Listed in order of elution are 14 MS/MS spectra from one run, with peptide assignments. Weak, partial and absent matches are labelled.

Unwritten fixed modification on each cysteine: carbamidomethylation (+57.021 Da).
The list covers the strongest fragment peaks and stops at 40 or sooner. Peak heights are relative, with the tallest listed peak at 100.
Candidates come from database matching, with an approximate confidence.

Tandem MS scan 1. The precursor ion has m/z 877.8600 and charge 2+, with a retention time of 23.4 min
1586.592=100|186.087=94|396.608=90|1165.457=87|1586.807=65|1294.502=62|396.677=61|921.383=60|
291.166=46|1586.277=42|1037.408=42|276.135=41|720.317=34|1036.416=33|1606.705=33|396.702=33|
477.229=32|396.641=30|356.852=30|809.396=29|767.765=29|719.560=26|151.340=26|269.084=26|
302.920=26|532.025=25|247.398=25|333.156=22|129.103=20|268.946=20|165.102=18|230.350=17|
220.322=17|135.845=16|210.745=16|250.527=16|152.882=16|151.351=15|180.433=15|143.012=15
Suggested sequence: ANFQEEN(+0.98)SNNEGESGK
Conf.: 0.95
Alternatives: none
Peaks accounted for: {"y1-H2O": 129.10, "b2": 186.09, "y3": 291.17, "b3": 333.16, "y5": 477.23, "y7": 720.32, "y9": 921.38, "y10": 1036.42, "y11": 1165.46, "y12": 1294.50}

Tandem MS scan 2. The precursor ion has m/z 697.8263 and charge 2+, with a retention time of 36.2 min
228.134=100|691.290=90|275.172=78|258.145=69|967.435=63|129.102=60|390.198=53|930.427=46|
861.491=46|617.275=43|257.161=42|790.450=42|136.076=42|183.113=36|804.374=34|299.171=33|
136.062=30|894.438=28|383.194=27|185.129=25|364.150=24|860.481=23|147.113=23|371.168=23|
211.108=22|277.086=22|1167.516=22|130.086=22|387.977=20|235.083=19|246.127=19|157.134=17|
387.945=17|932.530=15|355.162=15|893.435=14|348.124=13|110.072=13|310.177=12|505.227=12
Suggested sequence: LNAEYIGEDN(+0.98)QK
Conf.: 0.99
Alternatives: none
Peaks accounted for: {"y1-H2O": 129.10, "y1-NH3": 130.09, "imm(Y)": 136.08, "y1": 147.11, "b2-NH3": 211.11, "b2": 228.13, "y2-H2O": 257.16, "y2-NH3": 258.15, "y2": 275.17, "b3": 299.17, "int AEY": 364.15, "y3": 390.20, "y4": 505.23, "y6": 691.29, "y7": 804.37, "y8": 967.44, "y10": 1167.52}

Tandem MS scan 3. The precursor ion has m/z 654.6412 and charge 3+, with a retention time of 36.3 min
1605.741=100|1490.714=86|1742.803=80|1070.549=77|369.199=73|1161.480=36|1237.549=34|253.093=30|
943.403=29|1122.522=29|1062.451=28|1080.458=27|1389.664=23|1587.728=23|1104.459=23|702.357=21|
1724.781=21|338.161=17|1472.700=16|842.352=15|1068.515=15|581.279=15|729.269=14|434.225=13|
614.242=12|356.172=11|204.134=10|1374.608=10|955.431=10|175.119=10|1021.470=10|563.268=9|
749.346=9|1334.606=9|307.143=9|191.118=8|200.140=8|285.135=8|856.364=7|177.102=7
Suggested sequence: AFHDTGFDGYIRPDHGR with an M+1 precursor
Conf.: 0.99
Alternatives: none
Peaks accounted for: {"y1": 175.12, "a2": 191.12, "int HD": 253.09, "int FH": 285.14, "b3-H2O": 338.16, "b3": 356.17, "y3": 369.20, "y5-H2O": 563.27, "y5": 581.28, "y9": 1070.55, "y12": 1389.66, "y13-H2O": 1472.70, "y13": 1490.71, "y14-H2O": 1587.73, "y14": 1605.74, "y15-H2O": 1724.78, "y15": 1742.80}

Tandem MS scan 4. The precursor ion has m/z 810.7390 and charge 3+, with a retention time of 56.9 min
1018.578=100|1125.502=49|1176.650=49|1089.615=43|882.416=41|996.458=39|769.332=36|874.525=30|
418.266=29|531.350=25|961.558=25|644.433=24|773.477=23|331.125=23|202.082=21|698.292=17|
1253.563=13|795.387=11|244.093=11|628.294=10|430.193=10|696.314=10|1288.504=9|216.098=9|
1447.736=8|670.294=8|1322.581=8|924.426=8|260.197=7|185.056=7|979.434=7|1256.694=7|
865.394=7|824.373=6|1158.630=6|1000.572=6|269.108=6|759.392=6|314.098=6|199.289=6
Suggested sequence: SNEVMHALNEQSAGSTQ(+0.98)ILSAIK with an M+1 precursor
Conf.: 0.90
Alternatives: none
Peaks accounted for: {"b2-NH3": 185.06, "b2": 202.08, "int QS": 216.10, "int NE": 244.09, "y2": 260.20, "int MH": 269.11, "b3-NH3": 314.10, "b3": 331.13, "y4": 418.27, "b4": 430.19, "y5": 531.35, "y6": 644.43, "a6": 670.29, "b6": 698.29, "b7": 769.33, "y7": 773.48, "b8-NH3": 865.39, "y8": 874.53, "b8": 882.42, "y9": 961.56, "b9-NH3": 979.43, "b9": 996.46, "y10-H2O": 1000.57, "y10": 1018.58, "y11": 1089.62, "b10": 1125.50, "y12-H2O": 1158.63, "y12": 1176.65, "b11": 1253.56, "b12-H2O": 1322.58}

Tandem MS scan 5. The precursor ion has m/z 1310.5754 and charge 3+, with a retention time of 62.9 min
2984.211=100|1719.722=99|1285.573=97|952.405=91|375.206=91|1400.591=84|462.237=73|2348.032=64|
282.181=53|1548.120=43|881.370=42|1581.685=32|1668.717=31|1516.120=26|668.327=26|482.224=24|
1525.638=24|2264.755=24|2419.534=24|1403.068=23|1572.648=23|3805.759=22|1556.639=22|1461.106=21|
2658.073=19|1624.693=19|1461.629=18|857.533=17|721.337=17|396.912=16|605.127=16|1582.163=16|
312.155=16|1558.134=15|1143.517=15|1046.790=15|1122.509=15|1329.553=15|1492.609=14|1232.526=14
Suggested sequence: VSIETSSIQYENDDLM(+15.99)RPDFGDDYGIACCVSPMK with an M+1 precursor
Conf.: 0.90
Alternatives: none
Peaks accounted for: {"b3-H2O": 282.18, "y3": 375.21, "y4": 462.24, "y6": 721.34, "y7": 881.37, "y8": 952.41, "y10": 1122.51, "y11": 1285.57, "y12": 1400.59, "y25^2+": 1492.61, "y26-NH3^2+": 1548.12, "y26^2+": 1556.64, "y14": 1572.65, "b14": 1581.69, "y15": 1719.72, "y20": 2348.03, "y25": 2984.21}

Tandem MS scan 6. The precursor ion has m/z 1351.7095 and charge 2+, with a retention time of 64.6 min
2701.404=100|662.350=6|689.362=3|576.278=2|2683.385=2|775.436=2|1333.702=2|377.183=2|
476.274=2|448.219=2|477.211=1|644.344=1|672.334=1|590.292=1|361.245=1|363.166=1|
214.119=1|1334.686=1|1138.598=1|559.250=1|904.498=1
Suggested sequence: not identified

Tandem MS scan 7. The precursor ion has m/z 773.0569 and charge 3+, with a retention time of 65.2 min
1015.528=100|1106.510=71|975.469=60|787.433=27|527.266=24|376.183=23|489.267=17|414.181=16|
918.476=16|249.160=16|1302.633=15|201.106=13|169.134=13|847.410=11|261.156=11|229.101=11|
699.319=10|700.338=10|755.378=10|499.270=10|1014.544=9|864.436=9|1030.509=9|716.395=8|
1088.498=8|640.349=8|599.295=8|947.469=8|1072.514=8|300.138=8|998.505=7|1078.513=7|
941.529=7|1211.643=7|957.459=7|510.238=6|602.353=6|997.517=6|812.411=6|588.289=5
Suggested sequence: YLGGAHTFQMPVPMANIIN(+0.98)GGK
Conf.: 0.99
Alternatives: none
Peaks accounted for: {"int MP-CO": 201.11, "int MP": 229.10, "a2": 249.16, "y3": 261.16, "int PMA": 300.14, "y4": 376.18, "int PMAN": 414.18, "y5": 489.27, "int PMANI": 527.27, "b6": 599.30, "y6": 602.35, "int PMANII": 640.35, "b7": 700.34, "y7": 716.40, "y8": 787.43, "b8": 847.41, "y9": 918.48, "a9": 947.47, "b9-H2O": 957.46, "b9": 975.47, "y10-NH3": 998.51, "y10": 1015.53, "a10": 1078.51, "b10-H2O": 1088.50, "b10": 1106.51, "y12": 1211.64, "b12": 1302.63}

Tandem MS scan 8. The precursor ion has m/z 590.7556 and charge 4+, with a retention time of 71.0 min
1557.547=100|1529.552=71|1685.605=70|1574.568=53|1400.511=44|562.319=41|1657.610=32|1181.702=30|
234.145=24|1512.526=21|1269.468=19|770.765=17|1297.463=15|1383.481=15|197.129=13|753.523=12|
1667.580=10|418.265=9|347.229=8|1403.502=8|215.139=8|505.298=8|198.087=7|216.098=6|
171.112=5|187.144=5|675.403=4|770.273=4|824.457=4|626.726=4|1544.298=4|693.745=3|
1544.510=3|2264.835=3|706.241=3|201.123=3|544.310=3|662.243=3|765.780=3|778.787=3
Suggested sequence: GNYSMPGYFQNMEQIGSALSK plus a calcium ion in place of two protons (+37.947 Da), site not determined
Conf.: 0.40
Alternatives: anything else [0.60]
Peaks accounted for: {"int IG": 171.11, "int GSA-H2O": 198.09, "y4-NH3^2+": 201.12, "int GSA": 216.10, "y2": 234.15, "y3": 347.23, "y4": 418.27, "y5": 505.30, "y6-H2O": 544.31, "y6": 562.32, "y7": 675.40, "a13": 1529.55, "b13": 1557.55, "a14": 1657.61, "b14-H2O": 1667.58, "b14": 1685.61}

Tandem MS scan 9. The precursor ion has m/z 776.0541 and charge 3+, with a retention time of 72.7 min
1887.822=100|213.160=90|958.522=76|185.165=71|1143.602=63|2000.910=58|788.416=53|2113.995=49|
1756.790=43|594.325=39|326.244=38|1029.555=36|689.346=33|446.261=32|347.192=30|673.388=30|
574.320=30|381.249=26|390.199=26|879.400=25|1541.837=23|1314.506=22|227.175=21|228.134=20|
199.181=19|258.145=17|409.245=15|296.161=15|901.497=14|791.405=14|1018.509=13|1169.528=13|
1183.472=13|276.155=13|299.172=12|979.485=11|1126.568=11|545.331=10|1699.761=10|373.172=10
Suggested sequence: VIILMGSGADTVEETVDALNEK and a sodium ion in place of a proton (+21.982 Da), position not fixed by the fragments
Conf.: 0.90
Alternatives: none
Peaks accounted for: {"a2": 185.17, "int II-CO": 199.18, "b2": 213.16, "int II": 227.18, "int LN": 228.13, "y2-H2O": 258.15, "y2": 276.16, "int ALN": 299.17, "b3": 326.24, "y3-NH3": 373.17, "y3": 390.20, "y5": 574.32, "y6": 689.35, "y7": 788.42, "y9": 1018.51, "y10": 1169.53, "y16": 1699.76, "y17": 1756.79, "y18": 1887.82, "y19": 2000.91, "y20": 2114.00}

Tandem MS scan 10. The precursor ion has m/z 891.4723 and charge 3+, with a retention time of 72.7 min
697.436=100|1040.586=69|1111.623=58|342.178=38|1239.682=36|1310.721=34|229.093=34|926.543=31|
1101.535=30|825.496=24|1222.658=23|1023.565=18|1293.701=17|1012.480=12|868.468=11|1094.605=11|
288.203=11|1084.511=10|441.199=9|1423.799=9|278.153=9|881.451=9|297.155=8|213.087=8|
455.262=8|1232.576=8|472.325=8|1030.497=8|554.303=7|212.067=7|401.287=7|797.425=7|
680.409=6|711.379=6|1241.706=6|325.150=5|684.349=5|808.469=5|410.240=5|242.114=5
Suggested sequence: NNILQQSTMAM(+15.99)LAQANTQPQAILR with an M+1 precursor
Conf.: 0.90
Alternatives: none
Peaks accounted for: {"b2-NH3": 212.07, "b2": 229.09, "y2": 288.20, "int PQA": 297.16, "b3-NH3": 325.15, "b3": 342.18, "y3": 401.29, "int PQAI": 410.24, "b4": 455.26, "y4": 472.33, "y6-NH3": 680.41, "y6": 697.44, "b6": 711.38, "y7-NH3": 808.47, "y7": 825.50, "b8-H2O": 881.45, "y8": 926.54, "b9-H2O": 1012.48, "y9-NH3": 1023.57, "b9": 1030.50, "y9": 1040.59, "b10-NH3": 1084.51, "y10-NH3": 1094.61, "b10": 1101.54, "y10": 1111.62, "y11-NH3": 1222.66, "y11": 1239.68, "y12-NH3": 1293.70, "y12": 1310.72, "y13": 1423.80}

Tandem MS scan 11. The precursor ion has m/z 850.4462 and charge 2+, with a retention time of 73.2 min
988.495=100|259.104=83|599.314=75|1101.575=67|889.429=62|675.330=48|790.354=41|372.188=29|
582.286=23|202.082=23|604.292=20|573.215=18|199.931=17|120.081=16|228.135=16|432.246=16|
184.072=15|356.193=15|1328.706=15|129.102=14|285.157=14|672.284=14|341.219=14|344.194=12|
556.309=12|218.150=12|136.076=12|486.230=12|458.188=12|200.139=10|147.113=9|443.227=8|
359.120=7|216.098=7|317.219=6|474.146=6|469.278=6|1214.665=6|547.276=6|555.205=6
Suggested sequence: (+43.01)-SAGINLIVVDAGDDVAK
Conf.: 0.85
Alternatives: anything else [0.15]
Peaks accounted for: {"y1-H2O": 129.10, "y1": 147.11, "b2-H2O": 184.07, "y2-H2O": 200.14, "b2": 202.08, "y2": 218.15, "int IN": 228.14, "b3": 259.10, "int GIN": 285.16, "y3": 317.22, "int INL": 341.22, "a4": 344.19, "int AGIN": 356.19, "int DAGD": 359.12, "b4": 372.19, "y4": 432.25, "b5": 486.23, "y5": 547.28, "b6-NH3": 582.29, "b6": 599.31, "y6": 604.29, "y7": 675.33, "y8": 790.35, "y9": 889.43, "y10": 988.50, "y11": 1101.58, "y12": 1214.67, "y13": 1328.71}

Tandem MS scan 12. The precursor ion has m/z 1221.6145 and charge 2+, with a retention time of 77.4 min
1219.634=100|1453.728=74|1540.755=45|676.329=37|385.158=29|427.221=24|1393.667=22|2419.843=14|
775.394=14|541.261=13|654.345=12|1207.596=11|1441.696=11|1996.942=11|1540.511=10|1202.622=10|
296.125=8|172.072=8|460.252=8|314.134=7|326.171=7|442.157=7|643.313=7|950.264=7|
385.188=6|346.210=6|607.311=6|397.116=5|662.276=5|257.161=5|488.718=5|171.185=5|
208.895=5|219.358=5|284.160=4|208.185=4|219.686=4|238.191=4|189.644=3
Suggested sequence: GNYPSELNISFPFSLVSENAQK with an M+1 precursor
Conf.: 0.85
Alternatives: anything else [0.15]
Peaks accounted for: {"b2": 172.07, "y2-H2O": 257.16, "int PSE-H2O": 296.13, "int PSE": 314.13, "y3": 346.21, "int PSEL": 427.22, "y4": 460.25, "int PSELN": 541.26, "int PSELNI": 654.35, "y6": 676.33, "y7": 775.39, "y11": 1219.63, "y13": 1453.73}

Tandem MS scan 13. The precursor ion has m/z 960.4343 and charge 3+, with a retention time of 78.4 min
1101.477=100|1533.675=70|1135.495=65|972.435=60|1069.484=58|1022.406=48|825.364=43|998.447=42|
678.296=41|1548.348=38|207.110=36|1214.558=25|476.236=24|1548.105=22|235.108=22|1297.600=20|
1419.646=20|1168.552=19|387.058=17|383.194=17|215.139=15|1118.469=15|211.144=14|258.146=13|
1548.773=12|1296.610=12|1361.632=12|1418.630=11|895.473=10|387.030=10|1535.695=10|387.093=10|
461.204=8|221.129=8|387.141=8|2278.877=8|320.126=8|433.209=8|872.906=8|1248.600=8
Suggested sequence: AYEDDAKNDLPLN(+0.98)GFIEFFSDAEEK with an M+1 precursor
Conf.: 0.90
Alternatives: none
Peaks accounted for: {"a2": 207.11, "int LP": 211.14, "b2": 235.11, "y2-H2O": 258.15, "int N(+0.98)GF": 320.13, "int PLN(+0.98)G": 383.19, "int LN(+0.98)GF": 433.21, "y4": 476.24, "y6": 678.30, "y7": 825.36, "y8": 972.44, "b9": 1022.41, "y9": 1101.48, "b10-NH3": 1118.47, "b10": 1135.50, "y10": 1214.56, "y11": 1361.63, "y13": 1533.68}

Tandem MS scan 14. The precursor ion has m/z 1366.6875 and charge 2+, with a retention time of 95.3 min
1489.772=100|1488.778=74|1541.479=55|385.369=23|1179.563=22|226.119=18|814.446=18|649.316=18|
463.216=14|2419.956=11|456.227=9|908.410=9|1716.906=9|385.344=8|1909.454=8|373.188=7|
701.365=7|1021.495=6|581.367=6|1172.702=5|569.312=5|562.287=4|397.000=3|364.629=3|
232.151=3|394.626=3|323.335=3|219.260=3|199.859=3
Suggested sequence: NGEEPQFTLNIPLVSAIMQSVSNDK with an M+1 precursor
Conf.: 0.80
Alternatives: anything else [0.20]
Peaks accounted for: {"int PQF": 373.19, "y4": 463.22, "y5": 562.29, "int PLVSAI": 581.37, "y6": 649.32, "int PQFTLN": 701.37, "y8": 908.41, "y9": 1021.50, "y11": 1179.56, "y14": 1488.78, "y14 M+1": 1489.77}

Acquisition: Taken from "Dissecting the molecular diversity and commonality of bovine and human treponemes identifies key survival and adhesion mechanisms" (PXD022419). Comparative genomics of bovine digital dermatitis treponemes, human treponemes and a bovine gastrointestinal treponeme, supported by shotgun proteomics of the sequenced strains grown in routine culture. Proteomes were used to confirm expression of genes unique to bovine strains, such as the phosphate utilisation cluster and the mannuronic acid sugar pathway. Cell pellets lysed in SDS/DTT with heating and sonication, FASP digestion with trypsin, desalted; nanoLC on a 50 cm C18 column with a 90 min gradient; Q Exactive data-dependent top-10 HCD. Sample details: organism: Treponema phagedenis; material: cell pellet. The digestion used trypsin. Which instrument? Q Exactive.